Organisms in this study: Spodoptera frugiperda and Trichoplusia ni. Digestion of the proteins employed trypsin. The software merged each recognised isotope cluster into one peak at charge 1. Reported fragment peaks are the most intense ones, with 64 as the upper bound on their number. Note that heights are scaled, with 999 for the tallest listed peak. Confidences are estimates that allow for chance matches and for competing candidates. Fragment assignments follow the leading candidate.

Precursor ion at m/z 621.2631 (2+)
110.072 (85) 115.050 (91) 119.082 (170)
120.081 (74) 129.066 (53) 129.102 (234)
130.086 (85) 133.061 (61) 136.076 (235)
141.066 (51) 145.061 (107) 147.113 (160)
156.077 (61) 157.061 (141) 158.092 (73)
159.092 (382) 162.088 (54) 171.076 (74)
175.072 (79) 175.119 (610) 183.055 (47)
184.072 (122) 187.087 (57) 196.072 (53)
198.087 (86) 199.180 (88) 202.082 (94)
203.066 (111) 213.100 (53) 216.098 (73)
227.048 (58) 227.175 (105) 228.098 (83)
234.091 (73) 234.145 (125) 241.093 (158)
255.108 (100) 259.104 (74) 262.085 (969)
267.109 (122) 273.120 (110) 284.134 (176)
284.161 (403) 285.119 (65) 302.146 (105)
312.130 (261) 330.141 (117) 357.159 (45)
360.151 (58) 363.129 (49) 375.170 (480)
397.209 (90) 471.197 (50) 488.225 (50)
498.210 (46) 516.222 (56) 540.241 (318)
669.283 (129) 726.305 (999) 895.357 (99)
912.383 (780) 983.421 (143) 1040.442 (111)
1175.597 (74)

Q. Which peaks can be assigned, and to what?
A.
| m/z | ion |
|---|---|
| 726.305 | y6 |
| 912.383 | y7 |
| 175.119 | y1 |
| 159.092 | imm. W |
| 540.241 | y4 |
| 312.130 | b5-H2O |
| 136.076 | imm. Y |
| 241.093 | b4-H2O |
| 983.421 | y8 |
| 669.283 | y5 |
| 184.072 | b3-H2O |
| 330.141 | b5 |
| 203.066 | internal SD |
| 1040.442 | y9 |
| 273.120 | y2-NH3 |
| 145.061 | internal GS |
| 302.146 | a5 |
| 895.357 | y7-NH3 |
| 202.082 | b3 |
| 115.050 | b2 |
| 198.087 | internal SGA-H2O |
| 175.072 | internal SD-CO |
| 259.104 | b4 |
| 158.092 | y1-NH3 |
| 216.098 | internal SGA |
| 360.151 | y3-NH3 |
| 516.222 | b6 |
| 129.066 | internal GA |
| 488.225 | a6 |
| 498.210 | b6-H2O |

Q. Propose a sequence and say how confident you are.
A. GGSGAWGEYSDR
Reliability: 99%

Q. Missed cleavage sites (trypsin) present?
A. None.

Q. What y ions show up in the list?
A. y1, y4, y5, y6, y7, y8 and y9.

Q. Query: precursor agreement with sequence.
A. The computed m/z is 621.2627; the error is therefore +0.6 ppm.